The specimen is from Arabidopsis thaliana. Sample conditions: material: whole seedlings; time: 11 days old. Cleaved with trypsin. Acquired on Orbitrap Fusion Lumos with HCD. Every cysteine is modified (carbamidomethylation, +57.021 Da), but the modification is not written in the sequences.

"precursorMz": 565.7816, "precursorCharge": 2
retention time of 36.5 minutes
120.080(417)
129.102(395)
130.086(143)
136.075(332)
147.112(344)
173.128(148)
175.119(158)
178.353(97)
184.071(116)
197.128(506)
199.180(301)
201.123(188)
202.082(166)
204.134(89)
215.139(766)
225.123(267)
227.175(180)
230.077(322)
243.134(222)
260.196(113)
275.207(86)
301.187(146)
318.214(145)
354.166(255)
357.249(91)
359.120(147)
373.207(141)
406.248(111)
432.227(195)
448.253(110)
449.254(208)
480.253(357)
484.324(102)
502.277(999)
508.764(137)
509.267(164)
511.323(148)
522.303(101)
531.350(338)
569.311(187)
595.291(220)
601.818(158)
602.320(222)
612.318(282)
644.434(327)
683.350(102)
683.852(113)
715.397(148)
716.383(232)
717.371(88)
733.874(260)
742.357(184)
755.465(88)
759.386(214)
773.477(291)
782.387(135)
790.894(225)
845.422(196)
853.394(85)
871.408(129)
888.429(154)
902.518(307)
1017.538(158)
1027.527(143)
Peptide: ELEFYMK[Carbamyl]K (90%)
Chemical formula: C52H79N11O15S
Bonds covered: 6 of 7
Measured neutral mass: 1129.549 Da
Stretches of unproven order: E1-L2
Peak identities:
- 120.080: immonium F
- 129.102: y1-H2O
- 130.086: y1-NH3
- 136.075: immonium Y
- 147.112: y1
- 215.139: a2
- 225.123: b2-H2O
- 243.134: b2
- 301.187: y2-NH3
- 318.214: y2
- 354.166: b3-H2O
- 432.227: y3-NH3
- 449.254: y3
- 595.291: y4-NH3
- 612.318: y4
- 742.357: y5-NH3
- 759.386: y5
- 871.408: y6-NH3
- 888.429: y6